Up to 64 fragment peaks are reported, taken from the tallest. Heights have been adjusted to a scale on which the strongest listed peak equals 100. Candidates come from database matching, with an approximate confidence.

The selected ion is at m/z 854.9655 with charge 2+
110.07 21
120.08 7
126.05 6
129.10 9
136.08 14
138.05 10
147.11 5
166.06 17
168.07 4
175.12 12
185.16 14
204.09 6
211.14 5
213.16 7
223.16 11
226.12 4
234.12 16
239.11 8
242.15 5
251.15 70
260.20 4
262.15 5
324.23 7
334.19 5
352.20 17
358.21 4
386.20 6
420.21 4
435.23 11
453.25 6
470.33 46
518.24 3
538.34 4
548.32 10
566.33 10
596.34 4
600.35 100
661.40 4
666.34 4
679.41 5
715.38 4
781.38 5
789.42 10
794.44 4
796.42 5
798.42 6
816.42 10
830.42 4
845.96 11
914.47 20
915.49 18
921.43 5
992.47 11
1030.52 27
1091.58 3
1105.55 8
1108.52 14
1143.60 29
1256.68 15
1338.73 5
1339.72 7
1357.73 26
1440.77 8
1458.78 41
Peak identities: 175.12 y1 +R, 600.35 y5, 715.38 y6 +D, 816.42 y7 +T, 915.49 y8 +V, 1030.52 y9 +D, 1143.60 y10 +L, 1256.68 y11 +L, 1357.73 y12 +T, 1458.78 y13 +T, 798.42 y14^2 +H, 251.15 b2 +LH, 352.20 b3 +T, 453.25 b4 +T, 566.33 b5 +L, 679.41 b6 +L, 794.44 b7 +D, 358.21 y3-17, 1339.72 y12-18, 1440.77 y13-18, 789.42 y14-18^2, 334.19 b3-18, 435.23 b4-18, 548.32 b5-18, 661.40 b6-18, 1091.58 b10-18, 223.16 a2, 538.34 a5, 845.96 precursor-18^2, 226.12 internal-PQ, 239.11 internal-HT, 110.07 Imm-H
Best match: LHTTLLDVTDPQSIR, probability 0.99
PTMs: none
Calculated mass: 1707.9155 Da
Mass error: +0.5 ppm
Intensity explained: 65%
Backbone bonds with an ion: 11 of 14
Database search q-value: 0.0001
Protein match: Retinol dehydrogenase 5 (RDH5, Q27979)
Location: 76-90
Precursor neutral mass: 1707.916 Da
Residues whose order the peaks leave open: P11-I14

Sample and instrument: organism=Bos taurus. Conditions of this sample: material: rod outer segment membranes. The peptides come from proteins digested with trypsin. Instrument: Orbitrap Exploris 480 (fragmentation by HCD).